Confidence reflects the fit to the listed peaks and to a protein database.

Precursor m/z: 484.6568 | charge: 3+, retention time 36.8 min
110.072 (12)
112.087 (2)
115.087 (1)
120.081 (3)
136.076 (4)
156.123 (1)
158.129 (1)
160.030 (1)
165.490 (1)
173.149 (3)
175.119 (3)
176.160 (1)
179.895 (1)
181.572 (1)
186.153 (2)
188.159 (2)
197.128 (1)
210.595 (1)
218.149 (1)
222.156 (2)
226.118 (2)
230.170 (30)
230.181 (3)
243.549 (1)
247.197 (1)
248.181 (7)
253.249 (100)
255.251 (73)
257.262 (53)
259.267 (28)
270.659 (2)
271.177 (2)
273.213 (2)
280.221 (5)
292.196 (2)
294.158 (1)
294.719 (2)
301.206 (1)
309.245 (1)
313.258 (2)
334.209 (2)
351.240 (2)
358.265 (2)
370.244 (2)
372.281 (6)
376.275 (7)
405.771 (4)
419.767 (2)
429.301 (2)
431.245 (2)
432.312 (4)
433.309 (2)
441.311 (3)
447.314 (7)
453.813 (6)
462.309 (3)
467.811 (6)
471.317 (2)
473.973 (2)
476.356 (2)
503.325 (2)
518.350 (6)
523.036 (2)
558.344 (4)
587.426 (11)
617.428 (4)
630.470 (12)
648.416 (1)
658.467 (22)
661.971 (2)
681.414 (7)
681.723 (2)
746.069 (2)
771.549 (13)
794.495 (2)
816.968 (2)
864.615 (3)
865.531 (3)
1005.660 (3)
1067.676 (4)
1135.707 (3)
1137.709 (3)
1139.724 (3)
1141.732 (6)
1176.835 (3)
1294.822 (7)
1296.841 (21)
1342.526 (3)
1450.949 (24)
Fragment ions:
376.28  y1 +K[+229.1629]
447.31  y2 +A
518.35  y3 +A
681.41  y4 +Y
794.50  y5 +L
865.53  y6 +A
587.43  b1 +[+229.1629]-K[+229.1629]
658.47  b2 +A
771.55  b3 +L
467.81  b4²⁺ +Y
1005.66  b5 +A
503.33  b5²⁺
358.27  y1-H2O
429.30  y2-H2O
630.47  a2
136.08  Y immonium
230.17  intact tag
ID: [+229.1629]-K[+229.1629]ALYAAK[+229.1629], secure, 99%
Mods: a TMT 6/10/11-plex tag on the N-terminus, a TMT 6/10/11-plex tag on K1 and a TMT 6/10/11-plex tag on K7 | Formula: C60[13C]12H121N12[15N]3O15 | Theoretical neutral mass: 1450.9480 Da | Matched intensity: 22% | Residues the ladder does not order: none

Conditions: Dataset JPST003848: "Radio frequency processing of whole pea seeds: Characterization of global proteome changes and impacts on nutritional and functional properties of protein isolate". Material from Lathyrus oleraceus subsp. oleraceus was analysed. Sample conditions: material: seed protein isolate. Proteolysis: trypsin. These spectra were measured on Q Exactive.